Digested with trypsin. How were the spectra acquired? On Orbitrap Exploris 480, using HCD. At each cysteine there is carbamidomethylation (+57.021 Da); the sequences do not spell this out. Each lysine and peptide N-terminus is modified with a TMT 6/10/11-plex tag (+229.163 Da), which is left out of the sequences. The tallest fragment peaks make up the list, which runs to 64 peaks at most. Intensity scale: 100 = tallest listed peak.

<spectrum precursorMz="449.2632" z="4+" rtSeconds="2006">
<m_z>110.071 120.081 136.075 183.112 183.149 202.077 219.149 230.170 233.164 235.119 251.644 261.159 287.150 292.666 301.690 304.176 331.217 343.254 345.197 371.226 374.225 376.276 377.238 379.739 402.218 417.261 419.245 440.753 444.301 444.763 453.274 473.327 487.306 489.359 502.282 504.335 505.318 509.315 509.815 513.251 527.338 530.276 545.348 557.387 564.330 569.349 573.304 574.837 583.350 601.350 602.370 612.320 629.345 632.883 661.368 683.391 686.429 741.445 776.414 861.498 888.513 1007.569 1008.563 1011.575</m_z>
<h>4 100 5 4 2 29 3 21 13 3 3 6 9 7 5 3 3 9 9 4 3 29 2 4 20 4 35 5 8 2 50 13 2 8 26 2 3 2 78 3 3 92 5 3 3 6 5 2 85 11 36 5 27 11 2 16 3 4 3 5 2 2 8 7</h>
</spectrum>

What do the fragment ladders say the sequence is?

Neutral precursor mass: 1793.024 Da, from m/z 449.2632 at charge 4+.

We read the y series from the C-terminus, starting from water plus a proton (19.018):
y1 376.276: +357.258 = K(+229.16)
y2 505.318: +129.042 = E
y3 602.370: +97.052 = P
Intact peptide (MH+) less the final y ion: 1191.66 = an unresolved gap

Reading from the N-terminal end, the b series starts at a proton (1.007):
b1 345.197: +344.190 = D with the terminal +229.16
b2 402.218: +57.021 = G
b3 530.276: +128.058 = Q
b4 629.345: +99.069 = V
b5 776.414: +147.069 = F

Between the cleavages of b 776.414 and y 602.370, by the precursor mass: 416.25 = an unresolved gap

Putting the steps together: DGQVF(416.25 Da)PEK. This is not a full sequence.

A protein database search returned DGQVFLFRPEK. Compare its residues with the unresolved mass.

- LFR: calculated 416.254, observed 416.25
The peptide's calculated mass is 1793.024 Da.

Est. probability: 0.99
Marked peaks: 376.276 [y1], 505.318 [y2], 602.370 [y3], 301.690 [y3(2+)], 379.739 [y4(2+)], 453.274 [y5(2+)], 509.815 [y6(2+)], 583.350 [y7(2+)], 632.883 [y8(2+)], 345.197 [b1], 402.218 [b2], 530.276 [b3], 629.345 [b4], 776.414 [b5], 487.306 [y2-H2O], 741.445 [y4-NH3], 371.226 [y4-NH3(2+)], 888.513 [y5-NH3], 574.837 [y7-NH3(2+)], 513.251 [b3-NH3], 612.320 [b4-NH3], 374.225 [a2], 502.282 [a3], 601.350 [a4], 444.763 [prec-H2O(4+)], 233.164 [int(FL-CO)], 261.159 [int(FL)], 304.176 [int(FR)], 417.261 [int(LFR)], 564.330 [int(FLFR)], 120.081 [imm F], 230.170 [whole tag]